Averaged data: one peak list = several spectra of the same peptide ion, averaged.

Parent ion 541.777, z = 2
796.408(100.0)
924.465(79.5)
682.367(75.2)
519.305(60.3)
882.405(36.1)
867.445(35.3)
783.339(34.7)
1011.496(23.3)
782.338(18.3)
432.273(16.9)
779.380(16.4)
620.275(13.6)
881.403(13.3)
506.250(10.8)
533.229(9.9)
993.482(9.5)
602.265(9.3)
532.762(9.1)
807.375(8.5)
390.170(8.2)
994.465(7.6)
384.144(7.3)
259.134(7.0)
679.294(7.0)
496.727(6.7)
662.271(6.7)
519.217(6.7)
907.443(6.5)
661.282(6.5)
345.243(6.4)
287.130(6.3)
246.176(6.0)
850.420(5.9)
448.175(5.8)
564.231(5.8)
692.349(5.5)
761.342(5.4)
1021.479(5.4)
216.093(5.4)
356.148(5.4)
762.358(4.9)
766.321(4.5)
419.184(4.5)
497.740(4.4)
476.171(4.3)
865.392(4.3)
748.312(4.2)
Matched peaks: {"246.18": "y2 +VK", "345.24": "y3 +V", "432.27": "y4 +S", "519.31": "y5 +S", "682.37": "y6 +Y", "796.41": "y7 +N", "867.45": "y8 +A", "924.47": "y9 +G", "1011.50": "y10 +S", "506.25": "y10^2+", "216.09": "b3 +ASG", "287.13": "b4 +A", "564.23": "b6 +NY", "779.38": "y7-17", "850.42": "y8-17", "907.44": "y9-17", "993.48": "y10-18", "994.47": "y10-17", "497.74": "y10-17^2+", "384.14": "b5-17", "259.13": "a4", "532.76": "p-18^2+"}
Rank 1: ASGANYSSVVK [confident, 99%]
Modifications: none; Elemental formula: C46H75N13O17; Theoretical neutral mass: 1081.5404 Da; Matched intensity: 68%; Bonds covered: 9 of 10; Stretches of unproven order: V10-K11

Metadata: Sample organism: Zea mays. Peptides were fragmented with CID.